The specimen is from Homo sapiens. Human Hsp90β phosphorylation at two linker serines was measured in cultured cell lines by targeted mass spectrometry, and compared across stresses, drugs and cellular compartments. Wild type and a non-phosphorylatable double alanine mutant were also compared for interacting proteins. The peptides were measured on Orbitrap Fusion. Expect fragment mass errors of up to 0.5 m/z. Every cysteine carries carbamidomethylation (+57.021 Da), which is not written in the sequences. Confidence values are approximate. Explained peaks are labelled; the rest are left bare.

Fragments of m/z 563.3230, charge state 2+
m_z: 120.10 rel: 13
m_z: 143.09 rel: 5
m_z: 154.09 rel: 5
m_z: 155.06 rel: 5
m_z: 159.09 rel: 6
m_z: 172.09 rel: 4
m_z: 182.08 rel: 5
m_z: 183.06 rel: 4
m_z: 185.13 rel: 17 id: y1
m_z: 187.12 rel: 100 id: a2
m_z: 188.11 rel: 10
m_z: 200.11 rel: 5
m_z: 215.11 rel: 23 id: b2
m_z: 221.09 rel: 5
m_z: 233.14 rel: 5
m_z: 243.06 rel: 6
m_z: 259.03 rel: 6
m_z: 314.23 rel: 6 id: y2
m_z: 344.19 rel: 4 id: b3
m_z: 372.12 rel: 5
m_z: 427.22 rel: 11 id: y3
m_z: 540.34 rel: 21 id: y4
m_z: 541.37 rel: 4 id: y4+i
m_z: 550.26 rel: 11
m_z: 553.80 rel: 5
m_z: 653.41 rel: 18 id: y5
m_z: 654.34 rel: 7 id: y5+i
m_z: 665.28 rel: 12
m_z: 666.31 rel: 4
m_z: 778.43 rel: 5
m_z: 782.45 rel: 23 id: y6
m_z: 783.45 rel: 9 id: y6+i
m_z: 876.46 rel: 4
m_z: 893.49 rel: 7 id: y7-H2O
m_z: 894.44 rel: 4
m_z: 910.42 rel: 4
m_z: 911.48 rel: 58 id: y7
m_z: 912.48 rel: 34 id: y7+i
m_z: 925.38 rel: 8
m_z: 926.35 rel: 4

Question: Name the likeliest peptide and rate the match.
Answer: TLEEILLER(+10.01)
Est. probability: 99%
Other candidates: none

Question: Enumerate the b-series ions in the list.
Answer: b2 and b3.

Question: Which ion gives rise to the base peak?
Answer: m/z 187.12, ion a2, the first 2 residues (TL), charge 1+, minus CO.

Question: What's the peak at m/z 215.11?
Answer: m/z 215.11 is labelled b2, which refers to the first 2 residues (TL), charge 1+.

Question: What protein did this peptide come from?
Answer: Zinc finger CCCH domain-containing protein 11A (ZC3H11A, O75152), residues 360 to 368.